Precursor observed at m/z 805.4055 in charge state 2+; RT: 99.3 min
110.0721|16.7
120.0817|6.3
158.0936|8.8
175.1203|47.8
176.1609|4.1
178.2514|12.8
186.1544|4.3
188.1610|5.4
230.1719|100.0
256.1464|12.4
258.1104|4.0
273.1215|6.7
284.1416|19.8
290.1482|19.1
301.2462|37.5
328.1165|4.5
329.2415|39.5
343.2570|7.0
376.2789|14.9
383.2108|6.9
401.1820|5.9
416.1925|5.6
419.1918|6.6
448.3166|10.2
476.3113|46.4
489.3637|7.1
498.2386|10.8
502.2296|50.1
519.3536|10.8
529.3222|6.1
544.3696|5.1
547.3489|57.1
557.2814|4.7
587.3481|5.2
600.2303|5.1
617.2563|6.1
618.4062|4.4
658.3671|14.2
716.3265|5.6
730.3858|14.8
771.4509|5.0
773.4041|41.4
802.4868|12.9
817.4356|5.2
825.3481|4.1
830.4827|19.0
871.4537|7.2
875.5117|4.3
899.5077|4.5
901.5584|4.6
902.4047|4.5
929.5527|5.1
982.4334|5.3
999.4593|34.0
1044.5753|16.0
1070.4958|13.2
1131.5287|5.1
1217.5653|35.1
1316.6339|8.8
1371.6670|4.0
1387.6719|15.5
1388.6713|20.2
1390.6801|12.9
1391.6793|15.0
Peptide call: (+229.16)-VFAPWVDM(+15.99)EDR
Probability: 0.99
Competing matches: none in contention
Error: +9.6 ppm
Bond coverage: 9 of 10
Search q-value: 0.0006
Peak identities: 175.1203: y1 | 290.1482: y2 | 419.1918: y3 | 329.2415: b1 | 476.3113: b2 | 547.3489: b3 | 830.4827: b5 | 929.5527: b6 | 1044.5753: b7 | 158.0936: y1-17 | 273.1215: y2-17 | 401.1820: y3-18 | 502.2296: y4-64 | 617.2563: y5-64 | 716.3265: y6-64 | 902.4047: y7-64 | 999.4593: y8-64 | 1070.4958: y9-64 | 1217.5653: y10-64 | 301.2462: a1 | 448.3166: a2 | 519.3536: a3 | 802.4868: a5 | 901.5584: a6 | 773.4041: prec-64^2 | 383.2108: internal PWV | 498.2386: internal PWVD | 120.0817: immonium F | 230.1719: whole tag

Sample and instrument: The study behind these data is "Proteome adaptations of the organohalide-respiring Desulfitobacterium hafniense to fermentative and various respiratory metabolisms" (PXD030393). Organism of origin: Desulfitobacterium hafniense DCB-2. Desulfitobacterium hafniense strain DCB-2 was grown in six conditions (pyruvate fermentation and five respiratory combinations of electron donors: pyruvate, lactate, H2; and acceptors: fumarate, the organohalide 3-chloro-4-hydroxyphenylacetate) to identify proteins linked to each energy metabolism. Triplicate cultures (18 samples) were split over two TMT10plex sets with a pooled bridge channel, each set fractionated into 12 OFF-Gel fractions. Digestion protease: trypsin. Recorded with HCD fragmentation (instrument: Orbitrap Fusion Lumos).